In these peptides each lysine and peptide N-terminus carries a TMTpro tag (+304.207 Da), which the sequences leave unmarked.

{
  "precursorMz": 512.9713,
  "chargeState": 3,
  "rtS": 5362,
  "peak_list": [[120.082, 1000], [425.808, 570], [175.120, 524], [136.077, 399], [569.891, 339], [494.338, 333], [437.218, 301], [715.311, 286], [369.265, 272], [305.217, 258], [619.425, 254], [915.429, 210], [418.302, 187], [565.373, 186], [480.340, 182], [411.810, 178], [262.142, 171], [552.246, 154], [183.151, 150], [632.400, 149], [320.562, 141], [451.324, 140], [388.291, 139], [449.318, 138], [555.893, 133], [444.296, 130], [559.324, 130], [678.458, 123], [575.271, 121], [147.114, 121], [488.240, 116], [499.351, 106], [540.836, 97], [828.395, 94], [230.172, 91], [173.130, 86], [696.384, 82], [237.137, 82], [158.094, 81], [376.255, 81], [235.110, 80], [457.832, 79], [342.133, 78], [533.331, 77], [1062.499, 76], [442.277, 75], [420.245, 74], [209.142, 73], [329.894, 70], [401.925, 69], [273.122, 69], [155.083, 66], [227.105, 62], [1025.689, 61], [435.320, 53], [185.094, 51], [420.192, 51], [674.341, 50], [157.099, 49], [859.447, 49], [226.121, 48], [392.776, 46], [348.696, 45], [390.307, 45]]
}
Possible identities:
1. IFLYHDGLVR: 0.99
Modified residues: only the fixed ones; Elemental formula: C67[13C]7H114N16[15N]2O17; Monoisotopic mass: 1535.8785 Da; Precursor error: +8.8 ppm; Intensity explained: 36%; Protein: Tubulin polyglutamylase TTLL7 (Ttll7, A4Q9F0); Taxon: Mus musculus
Ions assigned:
175.120 y1+
444.296 y4+
559.324 y5+
696.384 y6+
348.696 y6++
859.447 y7+
418.302 b1+
565.373 b2+
678.458 b3+
158.094 y1-NH3+
369.265 y3-H2O+
390.307 a1+
120.082 immonium F
136.077 immonium Y
305.217 whole tag

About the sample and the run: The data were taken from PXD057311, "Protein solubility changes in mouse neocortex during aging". Biological source: Mus musculus. Conditions of this sample: run type: fraction series; material: neocortex; fraction: basic pH fraction 30. The proteins had been digested by trypsin. Spectra were acquired by HCD fragmentation; the instrument was Orbitrap Exploris 480.